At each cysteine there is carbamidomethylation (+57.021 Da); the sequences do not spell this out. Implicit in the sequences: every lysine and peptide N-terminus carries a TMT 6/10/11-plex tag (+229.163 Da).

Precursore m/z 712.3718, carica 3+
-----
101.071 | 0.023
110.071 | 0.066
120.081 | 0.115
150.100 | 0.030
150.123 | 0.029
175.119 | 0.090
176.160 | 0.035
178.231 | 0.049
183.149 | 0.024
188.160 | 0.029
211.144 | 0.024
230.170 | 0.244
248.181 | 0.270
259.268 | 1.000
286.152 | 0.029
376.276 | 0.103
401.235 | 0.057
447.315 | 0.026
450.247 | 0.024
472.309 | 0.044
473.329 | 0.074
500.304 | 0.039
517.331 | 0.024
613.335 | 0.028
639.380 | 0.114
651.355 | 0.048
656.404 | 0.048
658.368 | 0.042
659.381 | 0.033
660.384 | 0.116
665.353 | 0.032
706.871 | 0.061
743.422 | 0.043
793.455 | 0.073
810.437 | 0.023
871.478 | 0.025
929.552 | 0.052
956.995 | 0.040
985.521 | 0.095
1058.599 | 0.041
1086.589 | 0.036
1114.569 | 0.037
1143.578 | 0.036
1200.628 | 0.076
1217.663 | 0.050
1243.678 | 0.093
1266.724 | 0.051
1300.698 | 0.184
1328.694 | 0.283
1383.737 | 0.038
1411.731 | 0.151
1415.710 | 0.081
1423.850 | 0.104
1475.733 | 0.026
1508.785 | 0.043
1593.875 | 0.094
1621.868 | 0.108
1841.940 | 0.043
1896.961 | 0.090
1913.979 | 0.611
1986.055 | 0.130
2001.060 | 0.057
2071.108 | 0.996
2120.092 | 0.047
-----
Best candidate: GGGVRPGFEGGQM(ox)PLFQR [0.99]
Modifications: oxidation on M13
Monoisotopic mass: 2134.0945 Da
Precursor mass error: -0.4 ppm
Explained intensity: 33%
Backbone bonds with an ion: 9 of 17
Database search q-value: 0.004
Protein's organism: Bacillus subtilis
Precursor neutral mass: 2134.094 Da
Peptide ends: one end was not made by the enzyme
Residues whose order the peaks leave open: G1-G3, P6-E9, P14-L15, F16-Q17
Annotated peaks:
-----
101.071 | 0.023 "imm Q"
110.071 | 0.066 "?"
120.081 | 0.115 "imm F"
150.100 | 0.030 "?"
150.123 | 0.029 "?"
175.119 | 0.090 "y(1)"
176.160 | 0.035 "?"
178.231 | 0.049 "?"
183.149 | 0.024 "?"
188.160 | 0.029 "?"
211.144 | 0.024 "?"
230.170 | 0.244 "whole tag"
248.181 | 0.270 "?"
259.268 | 1.000 "?"
286.152 | 0.029 "y(2)-NH3"
376.276 | 0.103 "?"
401.235 | 0.057 "b(3)"
447.315 | 0.026 "?"
450.247 | 0.024 "y(3)"
472.309 | 0.044 "a(4)"
473.329 | 0.074 "?"
500.304 | 0.039 "b(4)"
517.331 | 0.024 "?"
613.335 | 0.028 "?"
639.380 | 0.114 "b(5)-NH3"
651.355 | 0.048 "?"
656.404 | 0.048 "b(5)"
658.368 | 0.042 "?"
659.381 | 0.033 "?"
660.384 | 0.116 "y(5)"
665.353 | 0.032 "?"
706.871 | 0.061 "?"
743.422 | 0.043 "y(6)-CH4SO"
793.455 | 0.073 "b(7)-NH3"
810.437 | 0.023 "?"
871.478 | 0.025 "y(7)-CH4SO"
929.552 | 0.052 "?"
956.995 | 0.040 "?"
985.521 | 0.095 "y(9)-CH4SO"
1058.599 | 0.041 "a(9)"
1086.589 | 0.036 "b(9)"
1114.569 | 0.037 "y(10)-CH4SO"
1143.578 | 0.036 "?"
1200.628 | 0.076 "b(11)"
1217.663 | 0.050 "?"
1243.678 | 0.093 "?"
1266.724 | 0.051 "?"
1300.698 | 0.184 "a(12)"
1328.694 | 0.283 "b(12)"
1383.737 | 0.038 "?"
1411.731 | 0.151 "b(13)-CH4SO"
1415.710 | 0.081 "y(13)-CH4SO"
1423.850 | 0.104 "?"
1475.733 | 0.026 "b(13)"
1508.785 | 0.043 "b(14)-CH4SO"
1593.875 | 0.094 "?"
1621.868 | 0.108 "b(15)-CH4SO"
1841.940 | 0.043 "?"
1896.961 | 0.090 "?"
1913.979 | 0.611 "?"
1986.055 | 0.130 "?"
2001.060 | 0.057 "?"
2071.108 | 0.996 "?"
2120.092 | 0.047 "?"
-----

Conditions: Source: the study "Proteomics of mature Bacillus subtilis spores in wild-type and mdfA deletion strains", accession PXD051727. Species of origin: Bacillus subtilis PY79. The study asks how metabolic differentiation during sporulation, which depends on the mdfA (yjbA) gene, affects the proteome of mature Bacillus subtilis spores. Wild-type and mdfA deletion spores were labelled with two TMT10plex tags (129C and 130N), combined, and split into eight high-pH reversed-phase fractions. Conditions of this sample: strain: PY79; material: mature spores; extract: high pH reversed-phase peptide fraction; fraction: 6. The enzyme used for digestion was trypsin. MS/MS acquired on Orbitrap Fusion.